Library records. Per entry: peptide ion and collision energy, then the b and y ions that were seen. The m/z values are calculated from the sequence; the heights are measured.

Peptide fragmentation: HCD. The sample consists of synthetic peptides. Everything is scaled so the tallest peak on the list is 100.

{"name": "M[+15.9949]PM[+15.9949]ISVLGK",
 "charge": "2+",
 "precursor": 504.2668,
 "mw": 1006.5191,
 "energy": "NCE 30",
 "mz": [147.113, 204.134, 245.095, 317.218, 392.131, 416.287, 430.749, 503.319, 505.215, 592.247, 616.403, 691.315, 804.399, 860.491],
 "intensity": [35, 100, 24, 37, 5, 15, 83, 44, 4, 4, 39, 4, 10, 45],
 "label": ["y1", "y2", "b2", "y3", "b3", "y4", "y8(2+)", "y5", "b4", "b5", "y6", "b6", "b7", "y8"]}

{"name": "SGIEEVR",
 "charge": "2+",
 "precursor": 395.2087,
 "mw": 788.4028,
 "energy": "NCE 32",
 "mz": [145.061, 175.119, 258.145, 274.187, 323.182, 403.230, 532.273, 645.357, 702.378],
 "intensity": [9, 25, 5, 29, 4, 26, 100, 17, 18],
 "label": ["b2", "y1", "b3", "y2", "y5(2+)", "y3", "y4", "y5", "y6"]}

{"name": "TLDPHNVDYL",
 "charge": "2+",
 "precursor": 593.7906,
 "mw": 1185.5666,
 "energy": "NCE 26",
 "mz": [132.102, 215.139, 295.165, 330.166, 410.192, 427.219, 446.712, 509.261, 543.267, 623.304, 760.362, 777.389, 857.415, 892.416, 972.442, 1055.479, 1085.526],
 "intensity": [43, 51, 47, 24, 3, 2, 19, 2, 2, 2, 33, 19, 72, 100, 55, 52, 3],
 "label": ["y1", "b2", "y2", "b3", "y3", "b4", "b8(2+)", "y4", "y9(2+)", "y5", "y6", "b7", "y7", "b8", "y8", "b9", "y9"]}

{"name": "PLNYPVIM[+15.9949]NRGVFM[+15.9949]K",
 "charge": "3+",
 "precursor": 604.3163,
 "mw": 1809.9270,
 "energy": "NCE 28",
 "mz": [147.113, 211.144, 294.148, 325.187, 441.217, 488.250, 564.289, 613.823, 662.349, 685.866, 743.881, 759.400, 800.902, 857.444, 1226.638, 1323.691],
 "intensity": [13, 41, 6, 43, 5, 14, 7, 4, 100, 3, 31, 5, 70, 25, 3, 4],
 "label": ["y1", "b2", "y2", "b3", "y3", "b4", "y9(2+)", "y10(2+)", "y11(2+)", "b12(2+)", "y12(2+)", "b13(2+)", "y13(2+)", "y14(2+)", "y10", "y11"]}

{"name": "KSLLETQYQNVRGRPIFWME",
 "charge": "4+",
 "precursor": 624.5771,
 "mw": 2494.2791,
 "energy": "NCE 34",
 "mz": [148.060, 216.134, 279.101, 329.218, 442.302, 482.261, 546.290, 558.641, 571.345, 603.312, 628.687, 645.842, 677.709, 702.864, 730.896, 739.736, 759.407, 766.893, 783.416, 800.451, 848.425, 912.454, 962.978, 1016.060, 1109.100],
 "intensity": [100, 6, 10, 7, 10, 1, 1, 1, 9, 1, 2, 1, 21, 2, 2, 32, 4, 6, 19, 4, 19, 4, 2, 2, 4],
 "label": ["y1", "b2", "y2", "b3", "b4", "b8(2+)", "b9(2+)", "b14(3+)", "b5", "b10(2+)", "b16(3+)", "y10(2+)", "b17(3+)", "y11(2+)", "b12(2+)", "b18(3+)", "b13(2+)", "y12(2+)", "b19(3+)", "b7", "y13(2+)", "y14(2+)", "y15(2+)", "b17(2+)", "b18(2+)"]}

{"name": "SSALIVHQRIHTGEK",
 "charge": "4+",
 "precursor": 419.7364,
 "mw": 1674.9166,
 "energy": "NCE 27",
 "mz": [147.113, 175.071, 246.108, 333.177, 369.200, 402.223, 420.738, 434.225, 439.918, 477.612, 484.767, 501.291, 530.302, 553.297, 602.831, 659.373, 715.915, 968.527],
 "intensity": [13, 22, 3, 3, 7, 9, 14, 7, 39, 54, 19, 77, 29, 58, 96, 100, 36, 4],
 "label": ["y1", "b2", "b3", "y3", "y9(3+)", "y10(3+)", "y7(2+)", "y4", "y11(3+)", "y12(3+)", "y8(2+)", "y13(3+)", "y14(3+)", "y9(2+)", "y10(2+)", "y11(2+)", "y12(2+)", "y8"]}

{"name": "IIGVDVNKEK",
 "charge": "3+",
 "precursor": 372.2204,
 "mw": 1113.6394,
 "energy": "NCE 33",
 "mz": [147.113, 227.175, 259.650, 276.155, 284.197, 309.184, 366.698, 404.250, 416.232, 444.743, 498.292, 518.293, 617.362, 732.389, 831.457, 888.479],
 "intensity": [46, 16, 1, 19, 3, 6, 18, 29, 11, 21, 2, 56, 39, 100, 7, 31],
 "label": ["y1", "b2", "y4(2+)", "y2", "b3", "y5(2+)", "y6(2+)", "y3", "y7(2+)", "y8(2+)", "b5", "y4", "y5", "y6", "y7", "y8"]}

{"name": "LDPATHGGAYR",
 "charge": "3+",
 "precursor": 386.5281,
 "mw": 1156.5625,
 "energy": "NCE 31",
 "mz": [175.119, 229.118, 326.171, 330.664, 338.182, 381.188, 409.219, 416.707, 465.233, 466.241, 522.747, 523.262, 660.321, 761.369, 832.406],
 "intensity": [38, 32, 6, 64, 12, 39, 8, 56, 96, 31, 9, 100, 42, 36, 22],
 "label": ["y1", "b2", "b3", "y6(2+)", "y2", "y7(2+)", "y3", "y8(2+)", "y9(2+)", "y4", "y10(2+)", "y5", "y6", "y7", "y8"]}

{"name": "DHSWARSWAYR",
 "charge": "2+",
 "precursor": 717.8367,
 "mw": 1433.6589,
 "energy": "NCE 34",
 "mz": [175.119, 253.093, 338.182, 340.125, 377.175, 409.219, 548.278, 549.249, 591.794, 595.299, 660.323, 682.331, 753.343, 1097.491, 1260.554],
 "intensity": [38, 34, 2, 12, 1, 2, 2, 2, 5, 2, 100, 6, 2, 1, 3],
 "label": ["y1", "b2", "y2", "b3", "b6(2+)", "y3", "y8(2+)", "b9(2+)", "y9(2+)", "y4", "y10(2+)", "y5", "b6", "b9", "b10"]}

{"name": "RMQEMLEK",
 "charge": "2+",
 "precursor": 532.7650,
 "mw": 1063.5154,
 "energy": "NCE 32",
 "mz": [147.113, 273.129, 276.155, 288.149, 338.649, 389.239, 395.191, 416.207, 520.280, 545.250, 676.291, 777.381, 789.375, 908.422, 918.417],
 "intensity": [65, 5, 32, 2, 6, 13, 1, 6, 11, 63, 90, 1, 95, 4, 100],
 "label": ["y1", "b4(2+)", "y2", "b2", "b5(2+)", "y3", "b6(2+)", "b3", "y4", "b4", "b5", "y6", "b6", "y7", "b7"]}